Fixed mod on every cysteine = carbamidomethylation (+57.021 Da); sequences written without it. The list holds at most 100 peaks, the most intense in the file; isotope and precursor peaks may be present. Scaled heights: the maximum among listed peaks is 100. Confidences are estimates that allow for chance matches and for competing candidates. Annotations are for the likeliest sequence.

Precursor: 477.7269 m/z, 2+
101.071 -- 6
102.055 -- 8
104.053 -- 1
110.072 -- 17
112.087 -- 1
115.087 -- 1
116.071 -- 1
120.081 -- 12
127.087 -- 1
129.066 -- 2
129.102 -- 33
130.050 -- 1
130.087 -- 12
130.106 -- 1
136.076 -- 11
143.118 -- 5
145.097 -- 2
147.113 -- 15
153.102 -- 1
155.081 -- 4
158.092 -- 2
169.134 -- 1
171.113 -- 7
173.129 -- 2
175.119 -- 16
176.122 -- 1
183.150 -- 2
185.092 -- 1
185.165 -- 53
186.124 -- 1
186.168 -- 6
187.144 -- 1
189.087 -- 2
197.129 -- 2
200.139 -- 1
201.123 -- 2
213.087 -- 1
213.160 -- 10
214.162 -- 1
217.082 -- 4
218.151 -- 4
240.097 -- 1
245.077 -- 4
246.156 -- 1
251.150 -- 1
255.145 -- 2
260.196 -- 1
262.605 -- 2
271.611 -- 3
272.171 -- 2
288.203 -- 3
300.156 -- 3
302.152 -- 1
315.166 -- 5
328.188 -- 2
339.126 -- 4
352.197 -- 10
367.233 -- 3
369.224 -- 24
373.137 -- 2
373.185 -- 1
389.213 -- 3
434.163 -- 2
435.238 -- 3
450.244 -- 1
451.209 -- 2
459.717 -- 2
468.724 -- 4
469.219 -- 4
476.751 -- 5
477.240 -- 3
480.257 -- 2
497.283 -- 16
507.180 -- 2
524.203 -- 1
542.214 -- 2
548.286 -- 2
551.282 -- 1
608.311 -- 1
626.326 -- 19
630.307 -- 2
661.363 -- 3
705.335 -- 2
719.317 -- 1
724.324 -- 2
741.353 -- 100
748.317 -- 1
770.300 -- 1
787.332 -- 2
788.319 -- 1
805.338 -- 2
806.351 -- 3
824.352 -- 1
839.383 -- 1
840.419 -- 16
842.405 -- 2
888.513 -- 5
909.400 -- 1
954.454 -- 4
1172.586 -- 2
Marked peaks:
102.055 imm E
129.102 y1-H2O
130.087 y1-NH3
130.106 y1-H2O 13C
143.118 a2
147.113 y1
153.102 b2-H2O
171.113 b2
200.139 y2-H2O
201.123 y2-NH3
218.151 y2
262.605 y5-H2O²⁺
271.611 y5²⁺
300.156 b3
315.166 y3-NH3
389.213 y4
468.724 p-H2O²⁺
469.219 p-NH3²⁺
524.203 y5-H2O
542.214 y5
954.454 p
Proposed peptide: LGELEGNAK + an aluminium ion in place of three protons (+23.958 Da) (site open)
Estimated confidence: about even, 40%
Observed mass: 953.439 Da

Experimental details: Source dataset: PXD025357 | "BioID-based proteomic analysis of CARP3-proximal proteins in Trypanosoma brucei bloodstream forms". Sample species: Trypanosoma brucei. Recorded for this sample: material: cells; time: bloodstream form. Peptides were generated by digestion with trypsin. The instrument was Q Exactive. Processing: isotope clusters collapsed and converted to charge 1; other peaks left as measured.